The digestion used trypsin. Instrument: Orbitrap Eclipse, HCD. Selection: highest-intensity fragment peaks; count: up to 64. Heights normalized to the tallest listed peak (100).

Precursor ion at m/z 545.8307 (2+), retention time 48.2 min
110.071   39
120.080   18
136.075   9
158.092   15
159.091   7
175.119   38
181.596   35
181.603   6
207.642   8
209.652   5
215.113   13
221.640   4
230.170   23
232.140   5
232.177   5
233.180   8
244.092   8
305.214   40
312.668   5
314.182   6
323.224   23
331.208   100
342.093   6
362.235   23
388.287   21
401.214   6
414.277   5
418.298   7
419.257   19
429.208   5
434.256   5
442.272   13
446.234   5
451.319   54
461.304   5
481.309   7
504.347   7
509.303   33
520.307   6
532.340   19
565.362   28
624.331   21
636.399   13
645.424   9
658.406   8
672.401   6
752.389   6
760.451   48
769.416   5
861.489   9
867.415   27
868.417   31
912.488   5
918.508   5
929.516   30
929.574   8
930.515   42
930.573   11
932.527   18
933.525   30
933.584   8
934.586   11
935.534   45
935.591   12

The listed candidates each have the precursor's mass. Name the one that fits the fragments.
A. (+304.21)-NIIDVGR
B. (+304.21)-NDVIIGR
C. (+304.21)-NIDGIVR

(+304.21)-NIIDVGR, labeled A. Compare the matched b and y ions: 9 for A, 4 for B and 4 for C.

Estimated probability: 0.99
Explained peaks: y3 (331.21) | b4 (760.45) | intact tag (305.21) | y1 (175.12) | b2 (532.34) | b1 (419.26) | y1-NH3 (158.09) | y2-NH3 (215.11) | b3 (645.42) | a2 (504.35) | y6 (672.40) | y3-NH3 (314.18) | y2 (232.14) | y4-NH3 (429.21) | y4 (446.23)